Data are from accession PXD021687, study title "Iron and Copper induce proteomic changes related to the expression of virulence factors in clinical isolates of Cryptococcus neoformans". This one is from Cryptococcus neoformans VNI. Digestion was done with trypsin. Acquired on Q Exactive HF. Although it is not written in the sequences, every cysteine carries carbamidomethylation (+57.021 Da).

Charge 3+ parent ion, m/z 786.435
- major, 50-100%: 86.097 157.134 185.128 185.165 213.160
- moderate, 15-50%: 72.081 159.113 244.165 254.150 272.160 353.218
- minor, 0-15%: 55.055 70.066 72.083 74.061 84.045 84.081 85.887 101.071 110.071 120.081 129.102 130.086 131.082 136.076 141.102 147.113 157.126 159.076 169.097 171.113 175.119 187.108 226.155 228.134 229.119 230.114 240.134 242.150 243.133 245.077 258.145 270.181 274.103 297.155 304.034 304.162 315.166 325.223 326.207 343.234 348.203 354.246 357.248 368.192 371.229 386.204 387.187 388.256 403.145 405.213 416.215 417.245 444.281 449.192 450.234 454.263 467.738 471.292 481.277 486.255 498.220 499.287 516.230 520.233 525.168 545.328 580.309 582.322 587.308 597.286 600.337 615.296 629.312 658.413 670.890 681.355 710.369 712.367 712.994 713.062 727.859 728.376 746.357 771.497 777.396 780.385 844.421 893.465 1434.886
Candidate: LASVQTPLHQYGQYILTSLPK
Probability: 0.99
Close rivals: nothing close
PTMs: none; Chemical formula: C109H173N27O31; Calculated monoisotopic mass: 2356.2791 Da; Neutral mass: 2356.283 Da
Annotated peaks: 86.097 -> imm. L/I, 185.128 -> b2, 157.134 -> a2, 72.081 -> imm. V, 244.165 -> y2, 272.160 -> b3, 353.218 -> b4-H2O, 254.150 -> b3-H2O, 159.113 -> int. SV-CO, 371.229 -> b4, 343.234 -> a4, 658.413 -> y6, 101.071 -> imm. Q, 187.108 -> int. SV, 136.076 -> imm. Y, 70.066 -> imm. P, 315.166 -> int. SVQ, 159.076 -> int. AS, 147.113 -> y1, 545.328 -> y5, 771.497 -> y7, 129.102 -> y1-H2O, 226.155 -> y2-H2O, 228.134 -> int. VQ, 499.287 -> b5, 240.134 -> int. ASV-H2O, 444.281 -> y4, 481.277 -> b5-H2O, 405.213 -> int. QYI, 386.204 -> int. ASVQ, 416.215 -> int. SVQT, 169.097 -> int. SV-H2O, 84.081 -> imm. K-NH3, 131.082 -> int. AS-CO, 297.155 -> int. SVQ-H2O, 230.114 -> int. QT, 600.337 -> b6, 712.367 -> b13 2+, 357.248 -> y3, 110.071 -> imm. H, 74.061 -> y1 2+, 258.145 -> int. ASV, 582.322 -> b6-H2O, 84.045 -> imm. Q-NH3, 348.203 -> int. PLH, 130.086 -> y1-NH3, 471.292 -> a5
Likely interfering peptide: VLGTDELYTYLER [z=2] - 175.119 -> y1, 213.160 -> b2, 270.181 -> b3, 304.162 -> y2, 417.245 -> y3, 486.255 -> b5, 580.309 -> y4, 615.296 -> b6, 681.355 -> y5, 844.421 -> y6